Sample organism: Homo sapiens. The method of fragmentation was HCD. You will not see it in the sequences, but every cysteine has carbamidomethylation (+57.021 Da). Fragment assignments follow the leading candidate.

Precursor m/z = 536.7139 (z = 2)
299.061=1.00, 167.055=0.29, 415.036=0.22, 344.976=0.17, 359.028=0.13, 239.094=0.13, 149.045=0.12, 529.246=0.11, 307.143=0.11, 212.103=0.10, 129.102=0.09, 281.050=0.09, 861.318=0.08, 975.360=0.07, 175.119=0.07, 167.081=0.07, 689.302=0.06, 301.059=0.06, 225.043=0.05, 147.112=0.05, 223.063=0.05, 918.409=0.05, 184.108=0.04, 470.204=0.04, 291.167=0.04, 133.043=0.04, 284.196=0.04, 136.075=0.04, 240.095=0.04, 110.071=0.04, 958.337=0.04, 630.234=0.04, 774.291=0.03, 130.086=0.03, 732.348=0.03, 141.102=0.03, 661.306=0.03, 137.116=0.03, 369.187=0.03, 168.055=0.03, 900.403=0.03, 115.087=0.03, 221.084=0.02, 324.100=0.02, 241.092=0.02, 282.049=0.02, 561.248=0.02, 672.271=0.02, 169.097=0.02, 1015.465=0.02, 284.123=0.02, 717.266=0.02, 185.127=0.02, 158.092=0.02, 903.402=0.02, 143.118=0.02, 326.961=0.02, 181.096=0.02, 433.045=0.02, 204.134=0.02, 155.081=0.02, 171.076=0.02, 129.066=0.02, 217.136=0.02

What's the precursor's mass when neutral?
1071.413 Da, obtained as 2 × (m/z − 1.00728).

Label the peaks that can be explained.
m/z 147.112: y(1) +K
m/z 307.143: y(2) +C
m/z 470.204: y(3) +Y
m/z 630.234: y(4) +C
m/z 717.266: y(5) +S
m/z 774.291: y(6) +G
m/z 861.318: y(7) +S
m/z 975.360: y(8) +N
m/z 212.103: b(2) +PN
m/z 129.102: y(1)-H2O
m/z 130.086: y(1)-NH3
m/z 958.337: y(8)-NH3
m/z 184.108: a(2)
m/z 133.043: imm. C(cam)
m/z 136.075: imm. Y

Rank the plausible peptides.
#1 PNSGSCYCK (prob. 0.99)